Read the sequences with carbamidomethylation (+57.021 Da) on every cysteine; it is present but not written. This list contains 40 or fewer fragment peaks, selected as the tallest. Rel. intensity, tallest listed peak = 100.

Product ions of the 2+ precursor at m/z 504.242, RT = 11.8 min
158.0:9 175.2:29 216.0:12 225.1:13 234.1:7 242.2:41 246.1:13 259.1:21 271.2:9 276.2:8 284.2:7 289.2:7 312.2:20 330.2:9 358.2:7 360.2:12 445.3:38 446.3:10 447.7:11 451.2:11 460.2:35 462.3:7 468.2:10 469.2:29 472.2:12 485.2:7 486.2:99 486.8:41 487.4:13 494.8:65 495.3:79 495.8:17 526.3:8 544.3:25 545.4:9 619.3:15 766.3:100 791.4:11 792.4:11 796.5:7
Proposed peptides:
1) LQM[+15.9949]DGSGGVK - firm, 99%
Modified residues: oxidation on M3
Theoretical neutral mass: 1006.4753 Da
Matched intensity: 32%
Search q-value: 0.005
Species: Prymnesium parvum
Neutral mass: 1006.469 Da
Order taken from the database: D4-S6, V9-K10
Marked peaks:
158.0 9 ?
175.2 29 ?
216.0 12 ?
225.1 13 b2-17
234.1 7 ?
242.2 41 b2
246.1 13 y2
259.1 21 ?
271.2 9 ?
276.2 8 ?
284.2 7 ?
289.2 7 ?
312.2 20 ?
330.2 9 ?
358.2 7 ?
360.2 12 y4
445.3 38 ?
446.3 10 ?
447.7 11 y9^2
451.2 11 ?
460.2 35 ?
462.3 7 ?
468.2 10 ?
469.2 29 ?
472.2 12 ?
485.2 7 ?
486.2 99 ?
486.8 41 ?
487.4 13 ?
494.8 65 ?
495.3 79 parent-18^2
495.8 17 ?
526.3 8 ?
544.3 25 ?
545.4 9 ?
619.3 15 y7
766.3 100 y8
791.4 11 ?
792.4 11 ?
796.5 7 ?

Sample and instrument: Organism of origin: Prymnesium parvum. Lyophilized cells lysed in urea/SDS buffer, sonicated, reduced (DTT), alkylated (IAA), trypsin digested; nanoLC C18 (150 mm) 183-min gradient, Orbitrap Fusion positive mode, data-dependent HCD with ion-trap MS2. Sample details: strain: 12B1; material: lyophilized cell pellet; extract: tryptic peptides (urea/SDS lysate). The protein sample was treated with trypsin for digestion. Fragmentation was carried out by CID, with Orbitrap Fusion as the instrument. Fragments were measured at unit resolution, so match them within 0.5 m/z.